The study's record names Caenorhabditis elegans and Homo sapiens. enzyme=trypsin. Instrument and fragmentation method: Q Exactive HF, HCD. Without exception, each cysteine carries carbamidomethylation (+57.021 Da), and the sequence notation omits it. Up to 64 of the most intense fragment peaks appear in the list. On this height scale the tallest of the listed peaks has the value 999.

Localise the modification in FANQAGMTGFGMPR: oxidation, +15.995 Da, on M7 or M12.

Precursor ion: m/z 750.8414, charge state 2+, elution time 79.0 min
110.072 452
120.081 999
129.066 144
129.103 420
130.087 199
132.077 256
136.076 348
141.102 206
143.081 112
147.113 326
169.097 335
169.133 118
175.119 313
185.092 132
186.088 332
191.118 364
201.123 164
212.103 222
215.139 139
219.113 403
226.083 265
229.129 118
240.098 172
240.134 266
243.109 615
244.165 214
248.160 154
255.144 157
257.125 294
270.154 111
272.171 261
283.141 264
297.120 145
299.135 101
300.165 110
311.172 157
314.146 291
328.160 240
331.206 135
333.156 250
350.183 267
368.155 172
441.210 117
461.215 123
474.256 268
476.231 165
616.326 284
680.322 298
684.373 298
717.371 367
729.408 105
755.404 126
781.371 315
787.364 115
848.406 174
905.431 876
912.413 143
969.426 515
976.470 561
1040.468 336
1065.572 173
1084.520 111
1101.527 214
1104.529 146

M12 is the site: FANQAGMTGFGM[Oxidation]PR. Looking at y4 at 476.231, y6 at 680.322 and y7 at 781.371, the match is with M12, not with M7.

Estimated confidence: 99%
Marked peaks:
imm(F)	120.081
y1	175.119
a2	191.118
b2	219.113
y2-NH3	255.144
QAG internal	257.125
y2	272.171
ANQ internal	314.146
b3	333.156
b4	461.215
y4	476.231
y6-CH4SO	616.326
y6	680.322
y7-CH4SO	717.371
y7	781.371
y8-CH4SO	848.406
y9-CH4SO	905.431
y8	912.413
y9	969.426
y10-CH4SO	976.470
y10	1040.468
y11-CH4SO	1104.529